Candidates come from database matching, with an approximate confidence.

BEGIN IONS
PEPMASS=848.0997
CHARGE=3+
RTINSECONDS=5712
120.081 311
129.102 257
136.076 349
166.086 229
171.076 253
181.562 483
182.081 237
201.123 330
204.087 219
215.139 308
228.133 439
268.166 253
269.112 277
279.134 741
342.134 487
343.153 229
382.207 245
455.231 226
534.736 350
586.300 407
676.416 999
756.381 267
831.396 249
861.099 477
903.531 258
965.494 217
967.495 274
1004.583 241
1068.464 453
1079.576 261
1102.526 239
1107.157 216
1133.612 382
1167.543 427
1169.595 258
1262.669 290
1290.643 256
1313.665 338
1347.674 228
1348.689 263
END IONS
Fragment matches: 182.081 y1, 676.416 y5, 903.531 y7, 1004.583 y8, 1133.612 y9, 1262.669 y10, 1068.464 b10, 534.736 b10(2+), 1167.543 b11, 136.076 imm Y
Best candidate: TGAESHELQDVLEETNIPKRLY
Probability: 90%
PTMs: none
Chemical formula: C110H176N30O39
Monoisotopic mass: 2541.2711 Da
Precursor error: +2.4 ppm
Intensity explained: 30%
Cleavages seen: 8 of 21
Species: Homo sapiens
Measured neutral mass: 2541.277 Da
Order not shown by the fragments: T1-D10, N16-I17, P18-L21

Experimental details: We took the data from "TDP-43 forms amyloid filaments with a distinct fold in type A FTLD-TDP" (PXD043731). Origin (species): Homo sapiens. Protease: chymotrypsin. Spectra were acquired by HCD fragmentation; the instrument was Orbitrap Eclipse.